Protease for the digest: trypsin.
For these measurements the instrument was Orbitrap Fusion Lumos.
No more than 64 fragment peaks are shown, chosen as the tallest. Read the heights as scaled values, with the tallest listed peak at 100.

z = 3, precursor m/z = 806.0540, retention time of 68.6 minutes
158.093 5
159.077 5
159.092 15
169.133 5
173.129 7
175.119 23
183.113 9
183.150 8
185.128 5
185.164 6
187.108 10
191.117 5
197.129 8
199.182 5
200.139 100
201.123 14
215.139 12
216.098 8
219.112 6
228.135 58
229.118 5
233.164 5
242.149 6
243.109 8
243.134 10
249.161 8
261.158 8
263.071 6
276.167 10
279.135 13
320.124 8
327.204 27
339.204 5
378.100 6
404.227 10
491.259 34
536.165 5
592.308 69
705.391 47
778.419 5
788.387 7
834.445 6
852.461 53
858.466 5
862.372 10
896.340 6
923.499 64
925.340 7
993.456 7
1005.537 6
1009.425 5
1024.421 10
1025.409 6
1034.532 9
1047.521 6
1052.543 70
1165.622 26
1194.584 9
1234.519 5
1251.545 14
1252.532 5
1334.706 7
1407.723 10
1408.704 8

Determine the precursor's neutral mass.
Applying (m/z − 1.00728) × 3 yields 2415.140 Da.

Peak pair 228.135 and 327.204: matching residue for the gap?
Gap 99.069: valine (V), residue mass 99.068.

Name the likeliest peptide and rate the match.
NIVSADM[Oxidation]DFNQLEAFLTSQTR
Assignment confidence: near certain, 99%

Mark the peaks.
158.09 -> y1-NH3; 159.08 -> SA internal; 175.12 -> y1; 187.11 -> VS internal; 191.12 -> AF-CO internal; 197.13 -> LT-H2O internal; 200.14 -> a2; 215.14 -> LT internal; 216.10 -> SQ internal; 219.11 -> AF internal; 228.14 -> b2; 242.15 -> QL internal; 243.11 -> NQ internal; 243.13 -> LE internal; 263.07 -> DM[Oxidation] internal; 276.17 -> y2; 327.20 -> b3; 378.10 -> DM[Oxidation]D internal; 404.23 -> y3; 491.26 -> y4; 592.31 -> y5; 705.39 -> y6; 834.45 -> y7-H2O; 852.46 -> y7; 862.37 -> b8; 923.50 -> y8; 993.46 -> y17-NH3²⁺; 1009.43 -> b9; 1034.53 -> y9-H2O; 1052.54 -> y9; 1165.62 -> y10; 1234.52 -> b11-NH3; 1251.55 -> b11; 1407.72 -> y12

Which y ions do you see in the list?
y1, y2, y3, y4, y5, y6, y7, y8, y9, y10 and y12.